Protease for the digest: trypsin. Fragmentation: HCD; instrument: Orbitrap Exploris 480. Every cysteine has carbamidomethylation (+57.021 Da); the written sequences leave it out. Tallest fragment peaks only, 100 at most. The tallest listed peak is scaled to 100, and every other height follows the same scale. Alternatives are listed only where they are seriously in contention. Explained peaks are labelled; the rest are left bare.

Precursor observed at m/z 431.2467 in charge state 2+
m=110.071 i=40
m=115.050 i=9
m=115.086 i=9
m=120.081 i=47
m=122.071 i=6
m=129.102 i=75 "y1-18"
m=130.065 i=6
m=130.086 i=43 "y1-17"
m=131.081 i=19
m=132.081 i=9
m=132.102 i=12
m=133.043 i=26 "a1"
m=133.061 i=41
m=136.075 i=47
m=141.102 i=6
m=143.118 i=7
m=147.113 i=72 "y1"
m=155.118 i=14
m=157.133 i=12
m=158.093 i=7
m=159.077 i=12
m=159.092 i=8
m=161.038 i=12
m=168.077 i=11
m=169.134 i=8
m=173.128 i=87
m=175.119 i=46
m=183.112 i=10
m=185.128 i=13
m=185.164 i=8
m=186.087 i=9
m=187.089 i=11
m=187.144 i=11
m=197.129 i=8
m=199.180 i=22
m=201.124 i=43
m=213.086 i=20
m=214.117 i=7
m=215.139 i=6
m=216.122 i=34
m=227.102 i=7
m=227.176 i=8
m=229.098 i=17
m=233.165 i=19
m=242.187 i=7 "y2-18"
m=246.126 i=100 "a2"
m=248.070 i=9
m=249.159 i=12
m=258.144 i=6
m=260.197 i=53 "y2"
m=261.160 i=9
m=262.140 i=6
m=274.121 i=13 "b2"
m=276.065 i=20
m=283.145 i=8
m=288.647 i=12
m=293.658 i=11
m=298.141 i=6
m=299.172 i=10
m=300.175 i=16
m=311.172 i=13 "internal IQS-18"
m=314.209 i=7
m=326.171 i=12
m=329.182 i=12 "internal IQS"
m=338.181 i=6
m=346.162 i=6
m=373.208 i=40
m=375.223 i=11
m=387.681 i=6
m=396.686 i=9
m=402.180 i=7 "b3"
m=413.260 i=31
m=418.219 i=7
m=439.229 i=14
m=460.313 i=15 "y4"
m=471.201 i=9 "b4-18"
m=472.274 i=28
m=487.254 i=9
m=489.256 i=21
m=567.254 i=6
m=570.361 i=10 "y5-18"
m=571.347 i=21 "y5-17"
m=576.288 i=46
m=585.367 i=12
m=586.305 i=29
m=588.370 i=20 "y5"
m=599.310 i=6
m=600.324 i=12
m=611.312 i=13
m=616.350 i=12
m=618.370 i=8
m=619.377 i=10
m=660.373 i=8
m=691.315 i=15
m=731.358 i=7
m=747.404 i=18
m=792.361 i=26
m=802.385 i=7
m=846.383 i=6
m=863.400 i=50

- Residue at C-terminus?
  K (lysine).

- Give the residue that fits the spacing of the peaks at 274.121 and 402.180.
  The interval measures 128.059 and matches glutamine (Q), residue mass 128.059.

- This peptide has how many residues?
  Length: 7 residues.

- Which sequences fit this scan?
  1. CIQSILK - very likely, 95%
Likely also present: LSIIATDHTYR, charge 3, m/z 430.57; its peaks: y1 at 175.119, b2 at 201.124, b3 at 314.209, y2 at 338.181, y3 at 439.229, y4 at 576.288, y5 at 691.315, y6 at 792.361, y7 at 863.400